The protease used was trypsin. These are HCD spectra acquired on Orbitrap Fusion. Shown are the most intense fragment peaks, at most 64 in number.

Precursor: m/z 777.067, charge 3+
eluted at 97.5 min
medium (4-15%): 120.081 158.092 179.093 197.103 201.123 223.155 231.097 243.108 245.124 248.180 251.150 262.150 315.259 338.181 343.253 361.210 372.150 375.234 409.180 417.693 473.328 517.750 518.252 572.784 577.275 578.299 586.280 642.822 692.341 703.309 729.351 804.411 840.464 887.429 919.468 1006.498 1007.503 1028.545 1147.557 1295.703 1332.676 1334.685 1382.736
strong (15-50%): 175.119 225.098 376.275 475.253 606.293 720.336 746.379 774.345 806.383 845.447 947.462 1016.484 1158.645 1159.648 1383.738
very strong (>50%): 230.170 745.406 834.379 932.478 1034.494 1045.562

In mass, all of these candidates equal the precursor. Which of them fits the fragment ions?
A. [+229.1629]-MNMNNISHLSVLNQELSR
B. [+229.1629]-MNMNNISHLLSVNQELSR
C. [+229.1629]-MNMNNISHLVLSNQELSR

B - [+229.1629]-MNMNNISHLLSVNQELSR.

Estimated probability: 99%
Interpreted peaks:
| m/z | ion |
|---|---|
| 834.379 | b5 |
| 1045.562 | y9 |
| 932.478 | y8 |
| 230.170 | intact tag |
| 1034.494 | b7 |
| 720.336 | b4 |
| 1159.648 | y10 13C |
| 1158.645 | y10 |
| 475.253 | b2 |
| 947.462 | b6 |
| 1016.484 | b7-18 |
| 606.293 | b3 |
| 175.119 | y1 |
| 225.098 | internal SH |
| 746.379 | y6 |
| 806.383 | a5 |
| 1383.738 | y12 13C |
| 845.447 | y7 |
| 1382.736 | y12 |
| 577.275 | b8-18^2+ |
| 1295.703 | y11 |
| 919.468 | y16-17^2+ |
| 375.234 | y3 |
| 586.280 | b8^2+ |
| 197.103 | internal SH-28 |
| 361.210 | b1 |
| 223.155 | internal HL-28 |
| 338.181 | internal ISH |
| 251.150 | internal HL |
| 243.108 | internal NQ |
| 729.351 | y6-17 |
| 703.309 | b4-17 |
| 372.150 | internal NQE |
| 578.299 | a3 |
| 158.092 | y1-17 |
| 1028.545 | y9-17 |
| 1007.503 | a7 13C |
| 245.124 | y2-17 |
| 262.150 | y2 |
| 642.822 | b9^2+ |
| 1006.498 | a7 |
| 201.123 | internal IS |
| 692.341 | a4 |